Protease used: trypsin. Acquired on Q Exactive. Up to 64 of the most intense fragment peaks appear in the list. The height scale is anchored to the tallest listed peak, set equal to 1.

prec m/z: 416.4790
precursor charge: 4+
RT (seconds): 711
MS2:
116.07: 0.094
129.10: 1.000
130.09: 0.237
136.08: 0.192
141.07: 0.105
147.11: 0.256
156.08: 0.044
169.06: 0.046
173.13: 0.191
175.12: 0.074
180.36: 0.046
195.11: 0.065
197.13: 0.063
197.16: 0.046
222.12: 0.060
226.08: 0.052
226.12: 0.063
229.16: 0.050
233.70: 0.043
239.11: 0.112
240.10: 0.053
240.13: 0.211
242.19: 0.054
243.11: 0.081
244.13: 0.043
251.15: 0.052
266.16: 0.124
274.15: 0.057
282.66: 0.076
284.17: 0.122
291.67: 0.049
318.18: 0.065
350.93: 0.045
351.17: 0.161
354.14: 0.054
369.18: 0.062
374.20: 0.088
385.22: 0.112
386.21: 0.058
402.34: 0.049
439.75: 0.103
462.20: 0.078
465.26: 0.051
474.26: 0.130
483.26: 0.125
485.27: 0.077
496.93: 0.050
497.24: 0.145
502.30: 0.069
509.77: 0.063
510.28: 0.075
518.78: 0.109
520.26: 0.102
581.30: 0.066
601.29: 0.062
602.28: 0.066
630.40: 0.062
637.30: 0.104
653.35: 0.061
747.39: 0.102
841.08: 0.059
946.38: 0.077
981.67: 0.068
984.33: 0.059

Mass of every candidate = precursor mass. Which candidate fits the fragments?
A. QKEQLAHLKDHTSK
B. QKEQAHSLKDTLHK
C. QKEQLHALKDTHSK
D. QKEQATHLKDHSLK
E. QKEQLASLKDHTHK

E. The counts of b and y ions that match are 4 for A, 3 for B, 3 for C, 2 for D and 8 for E.

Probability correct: 0.99
Assigned peaks: y1+ = 147.11 | y2+ = 284.17 | y3+ = 385.22 | y5+ = 637.30 | y7++ = 439.75 | y8++ = 483.26 | y9++ = 518.78 | b3+ = 386.21 | y1-H2O+ = 129.10 | y1-NH3+ = 130.09 | y2-H2O+ = 266.16 | y6-H2O+ = 747.39 | y6-H2O++ = 374.20 | y8-H2O++ = 474.26 | y9-H2O++ = 509.77 | b2-NH3+ = 240.13 | b3-NH3+ = 369.18 | b4-NH3+ = 497.24 | DHT internal = 354.14